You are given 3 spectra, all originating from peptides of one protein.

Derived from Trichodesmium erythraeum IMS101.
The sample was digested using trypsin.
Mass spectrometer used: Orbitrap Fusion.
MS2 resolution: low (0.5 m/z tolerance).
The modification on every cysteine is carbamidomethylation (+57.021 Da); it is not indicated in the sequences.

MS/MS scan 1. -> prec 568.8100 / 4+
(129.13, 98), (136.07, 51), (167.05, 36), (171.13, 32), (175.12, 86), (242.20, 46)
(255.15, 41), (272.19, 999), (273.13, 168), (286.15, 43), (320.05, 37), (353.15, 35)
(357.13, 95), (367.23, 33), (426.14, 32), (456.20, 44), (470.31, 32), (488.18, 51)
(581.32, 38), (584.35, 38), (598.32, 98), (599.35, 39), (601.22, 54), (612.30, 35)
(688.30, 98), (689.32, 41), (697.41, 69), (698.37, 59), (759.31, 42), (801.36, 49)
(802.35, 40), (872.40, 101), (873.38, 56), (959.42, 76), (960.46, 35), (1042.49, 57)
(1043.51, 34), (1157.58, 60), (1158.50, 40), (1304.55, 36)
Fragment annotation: 175.12 [y(1) +R], 272.19 [y(2) +P], 759.31 [y(6)], 872.40 [y(7) +L], 242.20 [b(2) +IK], 470.31 [b(4) +LD], 598.32 [b(5) +Q], 697.41 [b(6) +V], 255.15 [y(2)-NH3], 581.32 [b(5)-NH3], 599.35 [b(5) M+1], 873.38 [y(7) M+1]
Best candidate: IKLDQVFDGLAISLKDEDPR - 99%

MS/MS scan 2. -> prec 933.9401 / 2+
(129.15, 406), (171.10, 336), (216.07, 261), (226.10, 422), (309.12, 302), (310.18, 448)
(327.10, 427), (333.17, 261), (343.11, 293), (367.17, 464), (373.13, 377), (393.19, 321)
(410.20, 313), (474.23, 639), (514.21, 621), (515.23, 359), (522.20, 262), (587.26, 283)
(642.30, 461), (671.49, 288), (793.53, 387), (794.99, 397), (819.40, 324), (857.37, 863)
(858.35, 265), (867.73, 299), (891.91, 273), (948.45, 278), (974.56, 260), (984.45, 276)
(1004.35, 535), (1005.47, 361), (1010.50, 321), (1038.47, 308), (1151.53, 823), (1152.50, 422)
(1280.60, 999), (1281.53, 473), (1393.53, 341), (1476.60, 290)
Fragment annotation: 310.18 [y(2) +YK], 367.17 [y(3) +G], 514.21 [y(4) +F], 642.30 [y(5) +Q], 857.37 [y(7) +SQ], 1004.35 [y(8) +F], 1151.53 [y(9) +F], 1280.60 [y(10) +E], 1393.53 [y(11) +I], 327.10 [b(3) +TPQ], 474.23 [b(4) +M[Oxidation]], 587.26 [b(5) +I], 1010.50 [b(8) +EFF], 129.15 [y(1)-H2O], 309.12 [b(3)-H2O], 171.10 [a(2)], 858.35 [y(7) M+1], 1005.47 [y(8) M+1], 1152.50 [y(9) M+1], 1281.53 [y(10) M+1]
Best candidate: TPQM[Oxidation]IEFFSQQFGYK - 99%

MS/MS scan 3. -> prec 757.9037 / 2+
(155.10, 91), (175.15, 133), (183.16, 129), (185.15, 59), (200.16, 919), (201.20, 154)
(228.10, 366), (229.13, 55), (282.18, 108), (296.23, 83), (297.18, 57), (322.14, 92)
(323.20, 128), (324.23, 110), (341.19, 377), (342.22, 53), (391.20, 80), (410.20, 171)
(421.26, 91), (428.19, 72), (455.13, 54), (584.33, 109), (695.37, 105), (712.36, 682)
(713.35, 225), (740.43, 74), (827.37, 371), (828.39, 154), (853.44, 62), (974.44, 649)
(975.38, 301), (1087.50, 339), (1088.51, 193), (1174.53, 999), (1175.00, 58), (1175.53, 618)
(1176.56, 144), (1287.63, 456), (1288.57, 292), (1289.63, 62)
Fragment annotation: 175.15 [y(1) +R], 322.14 [y(2) +F], 421.26 [y(3) +V], 584.33 [y(4) +Y], 712.36 [y(5) +Q], 827.37 [y(6) +D], 974.44 [y(7) +F], 1087.50 [y(8) +L], 1174.53 [y(9) +S], 1287.63 [y(10) +L], 228.10 [b(2) +NL], 341.19 [b(3) +L], 428.19 [b(4) +S], 695.37 [y(5)-NH3], 323.20 [b(3)-H2O], 410.20 [b(4)-H2O], 200.16 [a(2)], 713.35 [y(5) M+1], 828.39 [y(6) M+1], 975.38 [y(7) M+1], 1088.51 [y(8) M+1], 1288.57 [y(10) M+1]
Best candidate: NLLSLFDQYVFR - 99%

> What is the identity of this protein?
Aminopeptidase N (Tery_0295, Q119P9).

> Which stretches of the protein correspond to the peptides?
TPQMIEFFSQQFGYK (245-259), NLLSLFDQYVFR (443-454), IKLDQVFDGLAISLKDEDPR (614-633).

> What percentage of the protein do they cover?
The covered part amounts to 47 of 866 residues (5%).